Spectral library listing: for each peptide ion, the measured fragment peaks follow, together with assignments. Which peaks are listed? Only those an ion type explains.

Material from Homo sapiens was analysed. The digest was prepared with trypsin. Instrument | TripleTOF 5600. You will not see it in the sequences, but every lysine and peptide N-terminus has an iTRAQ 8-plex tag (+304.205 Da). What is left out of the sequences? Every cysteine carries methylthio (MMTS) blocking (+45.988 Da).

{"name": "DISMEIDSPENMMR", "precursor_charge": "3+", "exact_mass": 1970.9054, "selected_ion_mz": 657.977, "MZ": [102.057, 104.053, 175.118, 314.133, 420.236, 533.328, 602.337, 620.351, 680.288, 733.380, 751.406, 777.343, 880.432, 979.396], "I": [267, 244, 346, 135, 775, 622, 602, 1000, 267, 127, 251, 683, 652, 688], "ann": ["imm(E)", "imm(M)", "y_1", "int SPE", "b_1", "b_2", "b_3-H2O", "b_3", "y_5", "b_4-H2O", "b_4", "y_6", "b_5", "y_8"]}
Confidence in the match: 99%

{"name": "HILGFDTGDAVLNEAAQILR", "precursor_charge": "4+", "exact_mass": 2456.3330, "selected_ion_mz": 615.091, "MZ": [110.071, 175.119, 200.104, 216.099, 221.641, 226.083, 244.095, 271.141, 271.176, 274.104, 278.181, 288.203, 313.186, 363.241, 401.294, 414.277, 442.272, 494.286, 527.364, 529.347, 544.807, 555.322, 555.364, 600.386, 666.354, 668.449, 671.418, 800.465, 914.506, 1010.552, 1027.589, 1145.637, 1260.650, 1331.684], "I": [132, 336, 118, 74, 104, 119, 162, 125, 129, 104, 132, 104, 89, 234, 177, 162, 1000, 207, 103, 208, 118, 119, 211, 737, 280, 284, 687, 290, 634, 104, 207, 88, 616, 64], "ann": ["imm(H)", "y_1", "int AQ", "int NE-CO", "b_1(2+)", "int NE-H2O", "int NE", "int AAQ", "y_2-NH3", "int DTG", "b_2(2+)", "y_2", "int AQI", "b_4(2+)", "y_3", "a_1", "b_1", "b_6(2+)", "a_2", "y_4", "b_7(2+)", "y_10-NH3(2+)", "b_2", "y_5", "b_10(2+)", "b_3", "y_6", "y_7", "y_8", "y_9-NH3", "y_9", "b_8", "b_9", "b_10"]}
Confidence in the match: 99%

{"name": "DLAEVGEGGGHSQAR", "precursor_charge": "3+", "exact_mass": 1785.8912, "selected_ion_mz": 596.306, "MZ": [102.056, 110.072, 175.120, 187.070, 229.128, 244.094, 246.153, 305.211, 374.216, 385.194, 420.239, 443.243, 461.245, 478.227, 505.327, 533.322, 598.304, 604.353, 655.316, 712.357, 733.397, 769.375, 832.472, 889.496, 955.443, 1054.523], "I": [205, 453, 260, 202, 68, 68, 68, 96, 68, 109, 877, 136, 411, 82, 192, 969, 104, 691, 68, 137, 1000, 492, 123, 107, 499, 150], "ann": ["imm(E)", "imm(H)", "y_1", "int GE", "y_2-NH3", "int GEG", "y_2", "tag ion", "y_3", "y_8(2+)", "b_1", "y_4-H2O", "y_4", "y_10(2+)", "a_2", "b_2", "y_5", "b_3", "y_6", "y_7", "b_4", "y_8", "b_5", "b_6", "y_10", "y_11"]}
Confidence in the match: 99%

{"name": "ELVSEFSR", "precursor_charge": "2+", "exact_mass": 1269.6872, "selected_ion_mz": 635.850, "MZ": [112.088, 158.094, 175.122, 262.149, 392.191, 406.256, 409.227, 410.220, 434.256, 547.338, 625.293, 626.858, 646.398, 724.351, 733.444, 837.450, 862.472, 1009.541], "I": [212, 342, 395, 132, 166, 79, 579, 79, 1000, 727, 246, 237, 448, 372, 105, 694, 158, 79], "ann": ["imm(R-NH3)", "y_1-NH3", "y_1", "y_2", "y_3-NH3", "a_1", "y_3", "y_7-H2O(2+)", "b_1", "b_2", "y_5", "precursor-H2O(2+)", "b_3", "y_6", "b_4", "y_7", "b_5", "b_6"]}
Confidence in the match: 99%